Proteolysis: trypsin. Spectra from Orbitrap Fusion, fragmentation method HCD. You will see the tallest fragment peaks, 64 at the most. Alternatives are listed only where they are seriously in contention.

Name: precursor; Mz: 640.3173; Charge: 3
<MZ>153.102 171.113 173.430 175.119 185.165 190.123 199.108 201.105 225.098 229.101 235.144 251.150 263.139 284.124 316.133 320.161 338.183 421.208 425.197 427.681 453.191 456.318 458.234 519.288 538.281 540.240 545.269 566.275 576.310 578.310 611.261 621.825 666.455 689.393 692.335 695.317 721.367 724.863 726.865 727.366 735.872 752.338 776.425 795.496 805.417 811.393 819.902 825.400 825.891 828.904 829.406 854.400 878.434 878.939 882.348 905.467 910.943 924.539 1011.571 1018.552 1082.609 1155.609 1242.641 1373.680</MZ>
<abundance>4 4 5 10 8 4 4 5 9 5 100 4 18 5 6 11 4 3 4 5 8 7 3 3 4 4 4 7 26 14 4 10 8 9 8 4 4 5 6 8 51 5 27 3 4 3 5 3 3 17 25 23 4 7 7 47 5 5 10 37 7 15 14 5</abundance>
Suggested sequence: YVGEPMSHLESIGSSAVR
Confidence: 0.99
Modifications: none; Elemental formula: C82H131N23O28S; Intensity explained: 76%; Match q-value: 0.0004
Matched peaks: 171.113 [int. IG], 175.119 [y1+], 201.105 [int. PM-CO], 225.098 [int. SH], 229.101 [int. PM], 235.144 [a2+], 251.150 [int. HL], 263.139 [b2+], 284.124 [int. GEP], 316.133 [int. PMS], 320.161 [b3+], 338.183 [int. SHL], 453.191 [int. PMSH], 519.288 [y5+], 566.275 [int. PMSHL], 576.310 [y6+], 578.310 [y11++], 621.825 [y12++], 689.393 [y7+], 695.317 [int. PMSHLE], 726.865 [y14-H2O++], 727.366 [y14-H2O++ iso1], 735.872 [y14++], 776.425 [y8+], 819.902 [y16-H2O++], 828.904 [y16++], 829.406 [y16++ iso1], 878.434 [y17++], 878.939 [y17++ iso1], 905.467 [y9+], 1018.552 [y10+], 1155.609 [y11+], 1242.641 [y12+], 1373.680 [y13+]